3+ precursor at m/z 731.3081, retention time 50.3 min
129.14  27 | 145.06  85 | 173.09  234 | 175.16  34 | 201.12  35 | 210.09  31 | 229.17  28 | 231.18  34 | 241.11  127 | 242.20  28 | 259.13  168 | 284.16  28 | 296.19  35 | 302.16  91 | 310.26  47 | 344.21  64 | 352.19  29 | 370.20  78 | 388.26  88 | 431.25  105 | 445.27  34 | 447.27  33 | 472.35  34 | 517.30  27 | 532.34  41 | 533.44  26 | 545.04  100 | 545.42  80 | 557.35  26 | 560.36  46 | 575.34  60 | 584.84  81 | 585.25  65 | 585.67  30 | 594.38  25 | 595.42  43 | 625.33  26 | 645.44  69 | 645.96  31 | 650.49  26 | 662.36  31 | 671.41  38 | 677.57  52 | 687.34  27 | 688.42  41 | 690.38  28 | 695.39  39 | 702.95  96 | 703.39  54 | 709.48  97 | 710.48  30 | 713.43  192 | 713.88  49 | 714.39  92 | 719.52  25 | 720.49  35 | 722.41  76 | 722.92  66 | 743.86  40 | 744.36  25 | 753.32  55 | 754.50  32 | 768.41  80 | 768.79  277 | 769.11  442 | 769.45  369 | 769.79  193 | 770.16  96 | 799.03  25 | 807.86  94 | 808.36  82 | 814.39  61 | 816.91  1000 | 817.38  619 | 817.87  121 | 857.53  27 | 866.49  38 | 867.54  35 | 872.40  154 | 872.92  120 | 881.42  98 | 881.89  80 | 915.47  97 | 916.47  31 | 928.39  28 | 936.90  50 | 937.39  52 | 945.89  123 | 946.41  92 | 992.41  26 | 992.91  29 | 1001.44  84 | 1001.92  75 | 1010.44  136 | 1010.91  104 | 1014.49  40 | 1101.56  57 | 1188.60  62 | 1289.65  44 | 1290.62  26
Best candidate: (+43.01)-EEEEPMDTSSVTHTEHYK
Assignment confidence: probable
Not ruled out: n/a
PTMs: carbamylation on the N-terminus; Formula: C90H134N24O38S; Mass error: +0.6 ppm; Backbone bonds with an ion: 13 of 17; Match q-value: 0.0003; Organism: Homo sapiens; Stretches of unproven order: S10-V11, H13-E15, Y17-K18
Peak labels: 129.14 y1-H2O, 145.06 a1, 173.09 b1, 284.16 b2-H2O, 302.16 b2, 310.26 y2, 431.25 b3, 447.27 y3, 545.04 y14^3, 560.36 b4, 645.44 y11^2, 702.95 y12^2, 768.79 y13^2, 807.86 y14-H2O^2, 814.39 y6, 816.91 y14^2, 872.40 y15-H2O^2, 881.42 y15^2, 915.47 y7, 916.47 y7+i, 945.89 y16^2, 1001.44 y17-H2O^2, 1010.44 y17^2, 1101.56 y9, 1188.60 y10, 1289.65 y11, 1290.62 y11+i

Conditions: The specimen is from Homo sapiens. For digestion, trypsin was used. Measured on Orbitrap Fusion Lumos (HCD). Fragment tolerance: 0.5 m/z.